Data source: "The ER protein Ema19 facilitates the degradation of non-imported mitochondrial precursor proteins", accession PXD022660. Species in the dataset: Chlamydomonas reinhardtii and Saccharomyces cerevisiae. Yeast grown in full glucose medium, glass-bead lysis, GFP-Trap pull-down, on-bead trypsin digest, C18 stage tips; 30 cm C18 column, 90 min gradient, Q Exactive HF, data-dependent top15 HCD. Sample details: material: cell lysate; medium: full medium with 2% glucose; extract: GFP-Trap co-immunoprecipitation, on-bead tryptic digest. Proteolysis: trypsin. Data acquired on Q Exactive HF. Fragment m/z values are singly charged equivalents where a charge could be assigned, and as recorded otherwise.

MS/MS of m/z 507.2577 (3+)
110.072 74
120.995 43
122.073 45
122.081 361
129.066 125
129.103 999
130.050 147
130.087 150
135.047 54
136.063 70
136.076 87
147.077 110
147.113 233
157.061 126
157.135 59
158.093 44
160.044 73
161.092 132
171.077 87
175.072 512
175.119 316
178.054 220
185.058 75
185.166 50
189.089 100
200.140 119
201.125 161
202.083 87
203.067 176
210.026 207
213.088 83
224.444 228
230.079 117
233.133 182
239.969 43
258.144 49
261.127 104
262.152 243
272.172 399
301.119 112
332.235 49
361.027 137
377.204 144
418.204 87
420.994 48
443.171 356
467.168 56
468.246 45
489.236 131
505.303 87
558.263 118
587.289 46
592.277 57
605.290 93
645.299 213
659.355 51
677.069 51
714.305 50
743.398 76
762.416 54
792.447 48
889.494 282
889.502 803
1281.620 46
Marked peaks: 129.103 is y1-H2O; 130.087 is y1-NH3; 147.113 is y1; 175.072 is a2; 185.058 is b2-H2O; 203.067 is b2; 258.144 is y2-H2O; 377.204 is y3; 505.303 is y4; 659.355 is y12^2; 792.447 is y7; 889.502 is y8
ID: DSNDAKPSTVKTEK - fairly high
Formula: C62H106N18O26; Calculated monoisotopic mass: 1518.7526 Da; Cleavages seen: 6 of 13; Protein's organism: Saccharomyces cerevisiae